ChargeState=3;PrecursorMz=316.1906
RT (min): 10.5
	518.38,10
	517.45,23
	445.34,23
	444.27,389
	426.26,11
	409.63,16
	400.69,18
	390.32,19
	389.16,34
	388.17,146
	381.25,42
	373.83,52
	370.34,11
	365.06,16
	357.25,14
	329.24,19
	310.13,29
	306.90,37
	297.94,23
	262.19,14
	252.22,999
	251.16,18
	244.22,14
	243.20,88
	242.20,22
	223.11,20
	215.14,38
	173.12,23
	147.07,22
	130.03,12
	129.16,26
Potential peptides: {"SIKDLKDK": 0.99}
PTMs: none
Monoisotopic mass: 945.5495 Da
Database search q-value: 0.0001
From protein: Formate--tetrahydrofolate ligase (fhs, A6QHR5)
Stretches of unproven order: S1-I2, K3-D4, L5-D7
Matched peaks: 147.07 y1 +K, 252.22 y4++ +LKD, 373.83 y6++ +KD, 444.27 b4, 129.16 y1-H2O, 243.20 y4-H2O++, 173.12 a2, 445.34 b4 iso1

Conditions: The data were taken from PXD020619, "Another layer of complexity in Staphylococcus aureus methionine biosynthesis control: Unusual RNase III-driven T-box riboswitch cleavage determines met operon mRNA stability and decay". Species of origin: Staphylococcus aureus subsp. aureus str. Newman. Recorded for this sample: strain: Newman; material: cells; medium: chemically defined medium without methionine; treatment: methionine addition after methionine deprivation; dose: 10 mM methionine; time: 240 min after methionine addition; method: Orbitrap Elite, label-free. Cleavage enzyme: trypsin. Spectra were acquired by CID fragmentation. The fragment scans are low resolution (about ±0.5 m/z).